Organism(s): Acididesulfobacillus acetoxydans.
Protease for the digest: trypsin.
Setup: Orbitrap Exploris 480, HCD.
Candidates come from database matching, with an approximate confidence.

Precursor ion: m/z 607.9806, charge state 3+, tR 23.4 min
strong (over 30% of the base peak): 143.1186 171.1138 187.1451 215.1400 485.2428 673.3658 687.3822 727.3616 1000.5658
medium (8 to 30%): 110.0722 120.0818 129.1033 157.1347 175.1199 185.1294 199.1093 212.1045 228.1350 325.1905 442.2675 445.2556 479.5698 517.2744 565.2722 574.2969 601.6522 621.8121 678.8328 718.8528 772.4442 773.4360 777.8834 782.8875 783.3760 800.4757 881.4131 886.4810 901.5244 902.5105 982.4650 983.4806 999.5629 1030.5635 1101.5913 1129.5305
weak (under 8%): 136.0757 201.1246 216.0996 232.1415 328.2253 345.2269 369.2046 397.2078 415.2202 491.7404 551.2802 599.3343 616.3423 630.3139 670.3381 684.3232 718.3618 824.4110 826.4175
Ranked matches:
  GLPTPNLFTGGHNFHGR (prob. 99%)
Mods: none; Chemical formula: C82H120N26O22; Calculated monoisotopic mass: 1820.9070 Da; Mass error: +7.1 ppm; Share of listed intensity explained: 37%; Bonds covered: 11 of 16; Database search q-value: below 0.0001; Protein: Peptidase T (pepT, A0A8S0WWP2)
Explained peaks:
110.0722: imm H
120.0818: imm F
143.1186: a2
171.1138: b2
175.1199: y1
216.0996: internal-TGG
232.1415: y2
325.1905: internal-PNL
369.2046: y3
491.7404: y9^2
551.2802: y15^3
565.2722: y10^2
621.8121: y11^2
630.3139: y5
678.8328: y12^2
718.3618: b14-H2O^2
718.8528: b14-NH3^2
727.3616: b14^2
777.8834: y14^2
824.4110: b16^2
826.4175: y15^2
881.4131: y8
982.4650: y9
1129.5305: y10
Probable second peptide in the scan: TIINVGVGDAVR [z=2] - b2 215.1400, b3 328.2253, y3 345.2269, b4 442.2675, y5 517.2744, y6 616.3423, y7 673.3658, y9 886.4810, y10 999.5629